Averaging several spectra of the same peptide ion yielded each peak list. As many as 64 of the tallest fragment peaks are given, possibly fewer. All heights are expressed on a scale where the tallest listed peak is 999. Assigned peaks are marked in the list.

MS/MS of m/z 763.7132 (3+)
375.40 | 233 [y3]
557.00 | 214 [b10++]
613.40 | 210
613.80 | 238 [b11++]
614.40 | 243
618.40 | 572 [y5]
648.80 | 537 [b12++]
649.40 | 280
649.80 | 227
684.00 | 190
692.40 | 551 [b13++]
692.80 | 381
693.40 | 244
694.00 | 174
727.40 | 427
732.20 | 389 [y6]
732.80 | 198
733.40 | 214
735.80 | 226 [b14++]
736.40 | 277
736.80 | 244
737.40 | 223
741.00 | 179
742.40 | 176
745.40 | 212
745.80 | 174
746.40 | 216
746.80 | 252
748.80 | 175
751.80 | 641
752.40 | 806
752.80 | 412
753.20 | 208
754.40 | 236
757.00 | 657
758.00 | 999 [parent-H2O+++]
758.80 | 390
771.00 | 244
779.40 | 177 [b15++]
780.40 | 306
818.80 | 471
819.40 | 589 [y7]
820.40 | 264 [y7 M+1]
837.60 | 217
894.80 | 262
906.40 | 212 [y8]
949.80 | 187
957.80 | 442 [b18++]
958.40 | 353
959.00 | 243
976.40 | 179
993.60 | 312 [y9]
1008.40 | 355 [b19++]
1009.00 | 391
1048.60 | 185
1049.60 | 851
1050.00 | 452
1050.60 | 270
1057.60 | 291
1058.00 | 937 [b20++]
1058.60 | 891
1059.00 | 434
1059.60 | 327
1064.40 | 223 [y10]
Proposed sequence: MVRPNQDGTLIASSSNDQTVR
ID confidence: 99%
Mods: none | Elemental formula: C92H157N31O35S | Theoretical neutral mass: 2288.1179 Da | Matched intensity: 34% | Organism: Danio rerio

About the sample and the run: Sample from Danio rerio. These are CID spectra. Fragment m/z values are accurate only to about 0.5.